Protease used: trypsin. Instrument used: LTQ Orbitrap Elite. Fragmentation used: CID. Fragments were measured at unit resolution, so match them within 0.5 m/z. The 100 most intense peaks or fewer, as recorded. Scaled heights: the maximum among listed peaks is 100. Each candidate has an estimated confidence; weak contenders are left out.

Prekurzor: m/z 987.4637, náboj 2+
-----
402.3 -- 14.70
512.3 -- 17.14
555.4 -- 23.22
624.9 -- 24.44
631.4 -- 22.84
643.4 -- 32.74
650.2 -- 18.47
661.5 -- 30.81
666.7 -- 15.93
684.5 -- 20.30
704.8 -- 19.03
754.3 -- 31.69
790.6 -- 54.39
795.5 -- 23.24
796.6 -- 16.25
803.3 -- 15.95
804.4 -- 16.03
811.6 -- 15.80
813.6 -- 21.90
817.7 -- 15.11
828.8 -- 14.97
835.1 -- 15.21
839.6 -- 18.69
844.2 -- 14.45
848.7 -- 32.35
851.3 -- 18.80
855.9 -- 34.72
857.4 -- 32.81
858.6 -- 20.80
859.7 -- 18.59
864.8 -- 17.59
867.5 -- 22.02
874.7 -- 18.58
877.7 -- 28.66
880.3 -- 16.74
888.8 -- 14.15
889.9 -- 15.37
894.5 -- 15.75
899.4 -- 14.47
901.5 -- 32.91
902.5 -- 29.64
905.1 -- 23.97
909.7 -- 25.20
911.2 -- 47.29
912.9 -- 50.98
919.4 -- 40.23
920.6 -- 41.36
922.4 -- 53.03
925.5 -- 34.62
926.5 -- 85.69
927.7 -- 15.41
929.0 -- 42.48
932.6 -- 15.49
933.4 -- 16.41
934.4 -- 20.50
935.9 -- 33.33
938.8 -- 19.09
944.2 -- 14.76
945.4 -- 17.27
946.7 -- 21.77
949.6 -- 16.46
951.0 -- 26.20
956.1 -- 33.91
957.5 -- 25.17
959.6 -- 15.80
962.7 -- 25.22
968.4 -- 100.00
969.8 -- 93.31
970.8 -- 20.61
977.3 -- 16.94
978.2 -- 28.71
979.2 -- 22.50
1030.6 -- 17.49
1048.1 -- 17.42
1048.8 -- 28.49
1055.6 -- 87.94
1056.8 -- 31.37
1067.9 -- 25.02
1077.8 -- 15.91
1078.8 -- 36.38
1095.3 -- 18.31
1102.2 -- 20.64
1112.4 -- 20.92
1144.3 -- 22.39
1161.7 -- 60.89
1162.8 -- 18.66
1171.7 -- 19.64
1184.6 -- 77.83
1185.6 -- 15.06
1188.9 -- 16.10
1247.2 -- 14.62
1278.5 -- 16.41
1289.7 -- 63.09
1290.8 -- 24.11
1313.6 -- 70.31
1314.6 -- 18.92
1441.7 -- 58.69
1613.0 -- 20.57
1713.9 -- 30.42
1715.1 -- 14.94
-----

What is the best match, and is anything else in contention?
- IAQLEEELEEEQGNTEL: almost certain, 99%

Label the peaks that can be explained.
555.4 [b5], 643.4 [y6-H2O], 661.5 [y6], 684.5 [b6], 919.4 [y8], 926.5 [b8], 1055.6 [b9], 1056.8 [b9 isotope], 1161.7 [y10], 1162.8 [y10 isotope], 1184.6 [b10], 1185.6 [b10 isotope], 1313.6 [b11], 1314.6 [b11 isotope], 1441.7 [b12], 1713.9 [b15], 1715.1 [b15 isotope]

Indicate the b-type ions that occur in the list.
b5, b6, b8, b9, b10, b11, b12 and b15.

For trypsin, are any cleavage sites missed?
Zero.

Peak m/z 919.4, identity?
The ion y8 accounts for m/z 919.4: the last 8 residues (EEQGNTEL), charge 1+.